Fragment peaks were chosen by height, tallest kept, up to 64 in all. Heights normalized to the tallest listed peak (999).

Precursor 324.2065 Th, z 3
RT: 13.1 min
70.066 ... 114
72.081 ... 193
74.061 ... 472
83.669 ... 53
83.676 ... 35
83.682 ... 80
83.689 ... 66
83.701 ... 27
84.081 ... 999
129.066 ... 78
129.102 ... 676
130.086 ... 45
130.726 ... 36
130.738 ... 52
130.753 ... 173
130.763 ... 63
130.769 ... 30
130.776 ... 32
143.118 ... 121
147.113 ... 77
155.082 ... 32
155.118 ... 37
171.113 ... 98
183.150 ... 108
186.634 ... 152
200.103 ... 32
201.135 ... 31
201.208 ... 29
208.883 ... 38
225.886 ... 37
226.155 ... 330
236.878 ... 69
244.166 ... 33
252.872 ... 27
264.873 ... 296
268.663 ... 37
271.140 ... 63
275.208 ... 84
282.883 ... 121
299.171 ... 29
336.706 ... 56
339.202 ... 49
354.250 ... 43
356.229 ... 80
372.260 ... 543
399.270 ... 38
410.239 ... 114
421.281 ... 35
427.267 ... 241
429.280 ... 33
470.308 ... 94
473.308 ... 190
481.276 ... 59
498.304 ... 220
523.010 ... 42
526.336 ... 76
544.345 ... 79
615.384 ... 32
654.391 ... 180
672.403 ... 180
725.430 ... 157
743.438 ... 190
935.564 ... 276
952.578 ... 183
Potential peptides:
1. KVAGAATPKK - confident, 99%
Mods: none; Theoretical neutral mass: 969.5971 Da; Matched intensity: 75%; Bonds covered: 8 of 9; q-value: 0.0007; Species: Homo sapiens
Annotated peaks: 147.11 is y1, 74.06 is y1(2+), 275.21 is y2, 372.26 is y3, 186.63 is y3(2+), 473.31 is y4, 544.35 is y5, 615.38 is y6, 672.40 is y7, 336.71 is y7(2+), 743.44 is y8, 356.23 is b4, 427.27 is b5, 498.30 is b6, 129.10 is y1-H2O, 130.09 is y1-NH3, 354.25 is y3-H2O, 526.34 is y5-H2O, 654.39 is y7-H2O, 725.43 is y8-H2O, 339.20 is b4-NH3, 410.24 is b5-NH3, 481.28 is b6-NH3, 399.27 is a5, 470.31 is a6, 129.07 is int AG, 143.12 is int VA-CO, 171.11 is int VA, 200.10 is int AGA, 226.16 is int PK, 271.14 is int AGAA, 299.17 is int VAGA, 70.07 is Imm-P, 72.08 is Imm-V, 84.08 is Imm-K-NH3

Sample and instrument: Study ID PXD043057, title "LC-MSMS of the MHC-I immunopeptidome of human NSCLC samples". Sample: Homo sapiens. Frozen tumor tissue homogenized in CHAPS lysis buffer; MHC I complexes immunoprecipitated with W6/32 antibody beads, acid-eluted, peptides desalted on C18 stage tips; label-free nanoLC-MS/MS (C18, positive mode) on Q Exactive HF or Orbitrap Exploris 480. The sample: material: lung tumor tissue; clinical group: non-small cell lung carcinoma; extract: MHC class I immunoprecipitation (W6/32), eluted peptides. No protease digestion was performed before the peptides were measured.